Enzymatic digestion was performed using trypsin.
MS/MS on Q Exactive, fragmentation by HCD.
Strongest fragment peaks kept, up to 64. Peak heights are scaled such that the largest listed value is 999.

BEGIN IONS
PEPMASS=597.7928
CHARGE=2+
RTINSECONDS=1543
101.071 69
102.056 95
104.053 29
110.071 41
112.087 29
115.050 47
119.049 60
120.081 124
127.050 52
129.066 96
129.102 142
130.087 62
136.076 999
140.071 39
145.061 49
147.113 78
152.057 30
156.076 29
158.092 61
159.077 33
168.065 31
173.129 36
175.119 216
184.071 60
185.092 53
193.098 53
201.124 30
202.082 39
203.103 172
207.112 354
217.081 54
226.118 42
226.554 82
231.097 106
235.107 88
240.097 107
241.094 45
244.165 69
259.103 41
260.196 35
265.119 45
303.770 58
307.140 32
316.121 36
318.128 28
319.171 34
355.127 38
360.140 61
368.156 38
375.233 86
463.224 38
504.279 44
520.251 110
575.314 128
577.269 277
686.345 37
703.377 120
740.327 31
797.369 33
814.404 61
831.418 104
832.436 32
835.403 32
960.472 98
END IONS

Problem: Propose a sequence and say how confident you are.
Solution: AYEQQAESLR (confidence 0.99)

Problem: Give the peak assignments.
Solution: Imm-Q 101.07; Imm-E 102.06; Imm-R-NH3 112.09; Imm-Y 136.08; y1-NH3 158.09; internal-SL-CO 173.13; y1 175.12; internal-SL 201.12; a2 207.11; internal-ES 217.08; b2 235.11; y3 375.23; y4 504.28; y5 575.31; y6-NH3 686.35; y6 703.38; y7-NH3 814.40; y7 831.42; y8 960.47

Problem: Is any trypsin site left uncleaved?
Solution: None were missed.